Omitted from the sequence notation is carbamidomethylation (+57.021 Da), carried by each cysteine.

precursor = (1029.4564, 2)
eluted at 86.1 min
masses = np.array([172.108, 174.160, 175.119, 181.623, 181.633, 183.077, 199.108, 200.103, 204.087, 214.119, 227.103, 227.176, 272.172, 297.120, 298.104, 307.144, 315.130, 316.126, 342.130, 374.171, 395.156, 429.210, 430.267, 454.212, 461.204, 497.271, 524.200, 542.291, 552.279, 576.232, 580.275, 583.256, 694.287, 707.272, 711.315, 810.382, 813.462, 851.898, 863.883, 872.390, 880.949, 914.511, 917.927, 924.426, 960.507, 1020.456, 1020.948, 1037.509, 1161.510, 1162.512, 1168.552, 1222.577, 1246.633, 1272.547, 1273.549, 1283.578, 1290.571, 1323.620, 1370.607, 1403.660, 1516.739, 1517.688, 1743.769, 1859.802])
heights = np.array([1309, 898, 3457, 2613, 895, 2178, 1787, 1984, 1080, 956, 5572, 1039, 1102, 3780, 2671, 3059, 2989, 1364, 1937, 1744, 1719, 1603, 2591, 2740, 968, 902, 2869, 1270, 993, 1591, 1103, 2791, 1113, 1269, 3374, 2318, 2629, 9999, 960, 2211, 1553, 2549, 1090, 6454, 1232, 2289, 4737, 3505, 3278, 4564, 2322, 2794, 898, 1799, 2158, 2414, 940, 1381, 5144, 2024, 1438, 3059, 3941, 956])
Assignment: QADPEFSDMINVQEFCK
Reliability: 0.99
Monoisotopic mass: 2056.8870 Da; Error: +5.4 ppm; Intensity explained: 59%; Protein: Kinesin-like protein (Kif23, G3H3R6); Residues: 190-206; Species: Cricetulus griseus
Explained peaks: 172.108 a2 | 183.077 b2-NH3 | 199.108 internal-PE-CO | 200.103 b2 | 214.119 internal-NV | 227.103 internal-PE | 297.120 b3-H2O | 298.104 b3-NH3 | 307.144 y2 | 315.130 b3 | 342.130 internal-DPE | 374.171 internal-PEF | 395.156 b4-NH3 | 454.212 y3 | 461.204 internal-PEFS | 524.200 b5-NH3 | 576.232 internal-PEFSD | 583.256 y4 | 694.287 y5-NH3 | 707.272 internal-PEFSDM | 711.315 y5 | 810.382 y6 | 863.883 y14-NH3²⁺ | 872.390 y14²⁺ | 924.426 y7 | 1020.456 prec-H2O²⁺ | 1020.948 prec-NH3²⁺ | 1037.509 y8 | 1168.552 y9 | 1283.578 y10 | 1370.607 y11 | 1517.688 y12 | 1743.769 y14

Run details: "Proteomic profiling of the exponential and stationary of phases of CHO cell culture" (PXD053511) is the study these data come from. The sample derives from Cricetulus griseus. Recorded for this sample: strain: CHO-K1GS (non-antibody producing); material: cell pellet; medium: CD FortiCHO with 4 mM L-glutamine; treatment: cycloheximide before harvest; dose: 100 µg/ml for 5 min; time: 96 h (exponential phase). Proteolytic enzyme: trypsin. Instrument: Orbitrap Eclipse; fragmentation: HCD.